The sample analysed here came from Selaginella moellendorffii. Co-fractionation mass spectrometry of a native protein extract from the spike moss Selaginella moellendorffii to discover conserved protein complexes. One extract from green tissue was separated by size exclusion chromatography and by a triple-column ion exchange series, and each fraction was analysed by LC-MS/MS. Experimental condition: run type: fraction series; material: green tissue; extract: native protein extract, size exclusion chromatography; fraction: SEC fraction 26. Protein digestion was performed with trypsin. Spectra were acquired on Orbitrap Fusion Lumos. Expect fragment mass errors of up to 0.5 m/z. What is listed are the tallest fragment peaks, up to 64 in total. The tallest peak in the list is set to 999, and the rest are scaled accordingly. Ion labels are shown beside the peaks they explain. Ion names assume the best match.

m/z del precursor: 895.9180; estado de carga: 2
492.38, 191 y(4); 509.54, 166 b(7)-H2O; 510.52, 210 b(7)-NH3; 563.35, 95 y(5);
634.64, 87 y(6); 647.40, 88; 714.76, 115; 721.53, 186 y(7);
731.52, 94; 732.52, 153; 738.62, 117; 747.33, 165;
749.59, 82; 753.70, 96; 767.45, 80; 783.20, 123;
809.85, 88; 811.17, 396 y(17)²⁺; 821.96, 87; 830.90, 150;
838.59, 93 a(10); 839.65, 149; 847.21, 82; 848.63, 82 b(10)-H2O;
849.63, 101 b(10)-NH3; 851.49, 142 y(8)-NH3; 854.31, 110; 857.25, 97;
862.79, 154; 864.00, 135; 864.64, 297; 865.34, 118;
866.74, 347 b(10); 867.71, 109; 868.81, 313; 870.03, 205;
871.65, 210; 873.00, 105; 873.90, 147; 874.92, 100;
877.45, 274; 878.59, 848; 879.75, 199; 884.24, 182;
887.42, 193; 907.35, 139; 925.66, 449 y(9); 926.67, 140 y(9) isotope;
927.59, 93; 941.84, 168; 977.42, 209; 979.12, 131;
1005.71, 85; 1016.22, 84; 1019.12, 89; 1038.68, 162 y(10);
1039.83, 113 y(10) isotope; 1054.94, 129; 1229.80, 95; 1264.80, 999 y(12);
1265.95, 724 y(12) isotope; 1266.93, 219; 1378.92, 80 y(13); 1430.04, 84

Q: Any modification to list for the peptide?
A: Yes, this peptide carries oxidation on M12.

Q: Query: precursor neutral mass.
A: 1789.821 Da; that is (m/z − 1.00728) times 2.

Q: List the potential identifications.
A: GLGAGGNPEIGM(ox)SAAEESK (high, 99%)

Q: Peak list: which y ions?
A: y4, y5, y6, y7, y9, y10, y12, y13 and y17.

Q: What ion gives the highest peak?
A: The annotation at m/z 1264.80 is y(12), which stands for the last 12 residues (PEIGMSAAEESK), charge 1+.

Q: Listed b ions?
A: b10.